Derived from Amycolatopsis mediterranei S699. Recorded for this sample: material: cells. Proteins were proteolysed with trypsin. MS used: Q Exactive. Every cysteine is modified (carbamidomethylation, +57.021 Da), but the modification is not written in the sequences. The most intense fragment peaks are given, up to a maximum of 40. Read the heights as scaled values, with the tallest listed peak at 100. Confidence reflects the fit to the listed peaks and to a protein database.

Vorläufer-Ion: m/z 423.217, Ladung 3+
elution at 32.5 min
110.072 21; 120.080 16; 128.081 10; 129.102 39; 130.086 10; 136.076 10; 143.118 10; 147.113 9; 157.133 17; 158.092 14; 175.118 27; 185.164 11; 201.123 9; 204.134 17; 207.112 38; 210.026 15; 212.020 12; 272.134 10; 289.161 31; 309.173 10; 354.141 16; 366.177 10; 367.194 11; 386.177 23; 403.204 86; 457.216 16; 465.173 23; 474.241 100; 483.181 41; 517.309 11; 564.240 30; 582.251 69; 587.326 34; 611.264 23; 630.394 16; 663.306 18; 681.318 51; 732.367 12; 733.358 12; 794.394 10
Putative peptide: ESHEVVLANGGR 99%
Modified residues: none; Bonds covered: 8 of 11; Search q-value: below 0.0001; Protein: VOC domain-containing protein (RAM_13775, A0A9R0NV81); Species: Amycolatopsis mediterranei; Precursor neutral mass: 1266.629 Da
Fragment annotation:
175.12  y1 +R
289.16  y3 +GG
403.20  y4 +N
474.24  y5 +A
587.33  y6 +L
354.14  b3 +ESH
483.18  b4 +E
582.25  b5 +V
681.32  b6 +V
158.09  y1-NH3
272.13  y3-NH3
386.18  y4-NH3
457.22  y5-NH3
465.17  b4-H2O
564.24  b5-H2O
663.31  b6-H2O
366.18  internal HEV
110.07  Imm-H